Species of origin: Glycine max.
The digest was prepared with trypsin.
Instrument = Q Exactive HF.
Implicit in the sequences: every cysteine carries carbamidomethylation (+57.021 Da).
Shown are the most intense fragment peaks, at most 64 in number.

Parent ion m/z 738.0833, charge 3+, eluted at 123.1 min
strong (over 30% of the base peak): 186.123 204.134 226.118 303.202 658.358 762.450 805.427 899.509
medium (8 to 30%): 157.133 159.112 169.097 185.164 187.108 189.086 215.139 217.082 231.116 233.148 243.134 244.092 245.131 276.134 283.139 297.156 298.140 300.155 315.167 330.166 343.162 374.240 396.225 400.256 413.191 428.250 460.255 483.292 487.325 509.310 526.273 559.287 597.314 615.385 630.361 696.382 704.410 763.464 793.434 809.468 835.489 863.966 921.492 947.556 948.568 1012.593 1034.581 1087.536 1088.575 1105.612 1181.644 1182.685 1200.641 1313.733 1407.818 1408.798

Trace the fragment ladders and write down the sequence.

The precursor m/z of 738.0833 at charge 3+ translates to a neutral mass of 2211.228 Da.

y ladder as read from the C-terminus, with water plus a proton (19.018) as the base:
y2 204.134: +185.116 = a gap that fits G + K (order open)
y3 303.202: +99.068 = V
y4 374.240: +71.038 = A
y5 487.325: +113.085 = L/I
y6 615.385: +128.060 = Q
y7 762.450: +147.065 = F
y8 899.509: +137.059 = H
y9 1012.593: +113.084 = L/I
y11 1182.685: +170.092 = a gap that fits A + V, or G + L/I (order open)
Taking the last y ion from MH+ leaves 1029.55 = an open gap

b series from the N-terminal end, starting value H+ (1.007):
b2 186.123: +185.116 = a gap that fits G + K (order open)
b3 315.167: +129.044 = E
b4 428.250: +113.083 = L/I
b5 559.287: +131.037 = M
b6 658.358: +99.071 = V
b7 805.427: +147.069 = F
b(n) 1200.641: +395.214 = an open gap
b(n) 1313.733: +113.092 = L/I

Between the cleavages of b 805.427 and y 1182.685, by the precursor mass: 225.13 = a gap that fits K + P, or P + Q (order open)

That gives [185.116 Da]ELMVF[225.13 Da][170.092 Da]LHFQLAV[185.116 Da]; these steps do not settle the rest. L stands for leucine or isoleucine, which have the same mass.

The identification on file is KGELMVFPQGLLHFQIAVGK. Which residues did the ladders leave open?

The gap of 185.116 is KG, calculated 185.116.
The gap of 225.13 is PQ, calculated 225.111.
The gap of 170.092 is GL, calculated 170.106.
The gap of 185.116 is GK, calculated 185.116.
Whole peptide: calculated 2211.224 Da, measured 2211.228.

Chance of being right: 99%
Ions assigned: {"169.097": "b2-NH3", "186.123": "b2", "187.108": "y2-NH3", "204.134": "y2", "215.139": "int(EL-CO)", "226.118": "int(PQ)", "231.116": "int(MV)", "243.134": "int(EL)", "245.131": "int(LM)", "276.134": "int(FQ)", "283.139": "int(PQG)", "297.156": "b3-H2O", "298.140": "b3-NH3", "300.155": "int(GEL)", "303.202": "y3", "315.167": "b3", "374.240": "y4", "396.225": "int(PQGL)", "400.256": "a4", "413.191": "int(HFQ)", "428.250": "b4", "460.255": "int(FQIA)", "487.325": "y5", "509.310": "int(PQGLL)", "526.273": "int(LHFQ)", "559.287": "b5", "615.385": "y6", "630.361": "a6", "658.358": "b6", "704.410": "y13²⁺", "762.450": "y7", "805.427": "b7", "899.509": "y8", "1012.593": "y9", "1182.685": "y11", "1200.641": "b11", "1313.733": "b12", "1407.818": "y13"}